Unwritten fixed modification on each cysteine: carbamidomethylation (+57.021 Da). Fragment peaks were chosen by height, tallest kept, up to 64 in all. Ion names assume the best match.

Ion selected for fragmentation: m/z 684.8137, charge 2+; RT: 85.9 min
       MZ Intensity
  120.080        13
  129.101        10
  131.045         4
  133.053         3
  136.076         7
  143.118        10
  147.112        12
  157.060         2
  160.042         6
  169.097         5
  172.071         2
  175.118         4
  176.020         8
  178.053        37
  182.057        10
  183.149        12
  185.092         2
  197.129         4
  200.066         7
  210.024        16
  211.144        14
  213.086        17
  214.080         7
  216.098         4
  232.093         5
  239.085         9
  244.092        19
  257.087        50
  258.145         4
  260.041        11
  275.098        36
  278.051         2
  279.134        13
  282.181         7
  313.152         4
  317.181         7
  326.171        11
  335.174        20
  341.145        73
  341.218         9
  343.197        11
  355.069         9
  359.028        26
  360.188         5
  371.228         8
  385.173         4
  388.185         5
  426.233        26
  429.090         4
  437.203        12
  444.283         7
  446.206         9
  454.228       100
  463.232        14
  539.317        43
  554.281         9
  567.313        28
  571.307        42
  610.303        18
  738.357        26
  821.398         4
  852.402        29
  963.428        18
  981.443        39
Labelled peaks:
257.09,b3-H2O
981.44,y9
275.10,b3
852.40,y8
738.36,y7
335.17,y3
610.30,y5
963.43,y9-H2O
463.23,y4
120.08,imm. F
147.11,y1
129.10,y1-H2O
446.21,y4-NH3
200.07,b2-H2O
388.19,b4
360.19,a4
258.15,SGI internal
131.05,b1
Proposed sequence: (carb)-SSGIENGAFQGMK - very likely, 90%
Modified residues: carbamylation on the N-terminus
Chemical formula: C56H89N17O21S
Monoisotopic mass: 1367.6140 Da
Cleavages seen: 9 of 12
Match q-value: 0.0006

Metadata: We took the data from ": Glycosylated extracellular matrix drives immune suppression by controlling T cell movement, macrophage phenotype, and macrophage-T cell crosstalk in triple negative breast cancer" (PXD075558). The sample was taken from Homo sapiens. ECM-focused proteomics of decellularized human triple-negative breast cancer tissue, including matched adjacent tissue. The peptides come from proteins digested with trypsin. Acquisition instrument: Q Exactive.